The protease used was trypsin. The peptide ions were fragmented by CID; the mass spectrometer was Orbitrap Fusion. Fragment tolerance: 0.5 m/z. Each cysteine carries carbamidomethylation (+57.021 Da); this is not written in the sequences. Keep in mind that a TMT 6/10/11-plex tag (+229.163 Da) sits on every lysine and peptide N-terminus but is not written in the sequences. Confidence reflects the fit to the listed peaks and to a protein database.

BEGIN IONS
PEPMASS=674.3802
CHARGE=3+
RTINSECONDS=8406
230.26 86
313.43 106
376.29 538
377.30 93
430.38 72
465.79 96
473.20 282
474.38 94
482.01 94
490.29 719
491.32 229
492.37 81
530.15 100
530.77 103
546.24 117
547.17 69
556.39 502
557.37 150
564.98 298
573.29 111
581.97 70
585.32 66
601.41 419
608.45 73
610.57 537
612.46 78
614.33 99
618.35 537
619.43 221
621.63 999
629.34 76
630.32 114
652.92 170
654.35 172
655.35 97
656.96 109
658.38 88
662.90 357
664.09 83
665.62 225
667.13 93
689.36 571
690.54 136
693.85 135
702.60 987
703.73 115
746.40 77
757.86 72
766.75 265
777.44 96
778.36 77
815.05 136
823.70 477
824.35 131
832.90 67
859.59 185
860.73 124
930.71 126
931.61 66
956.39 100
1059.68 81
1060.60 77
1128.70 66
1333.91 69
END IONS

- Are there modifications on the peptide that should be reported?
  Yes. Modification entry: oxidation to kynurenine on W4.

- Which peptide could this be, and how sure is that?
  * NIVW(kyn)IAECIAQNK - 0.90

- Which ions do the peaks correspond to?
  376.29,y1
490.29,y2
618.35,y3
689.36,y4
482.01,y6++
546.24,y7++
581.97,y8++
556.39,b3
746.40,b4
859.59,b5
430.38,b5++
465.79,b6++
1059.68,b7
530.77,b7++
610.57,b8++
667.13,b9++
702.60,b10++
766.75,b11++
823.70,b12++
629.34,y9-H2O++
601.41,b8-H2O++
377.30,y1 iso1
491.32,y2 iso1
557.37,b3 iso1
619.43,y3 iso1
690.54,y4 iso1
860.73,b5 iso1

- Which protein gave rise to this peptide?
  V-type proton ATPase subunit (PAPYR_3653, A0ABQ8UM46), residues 369 to 381.

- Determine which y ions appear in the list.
  y1, y2, y3, y4, y6, y7 and y8.

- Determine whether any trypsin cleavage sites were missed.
  Zero missed sites.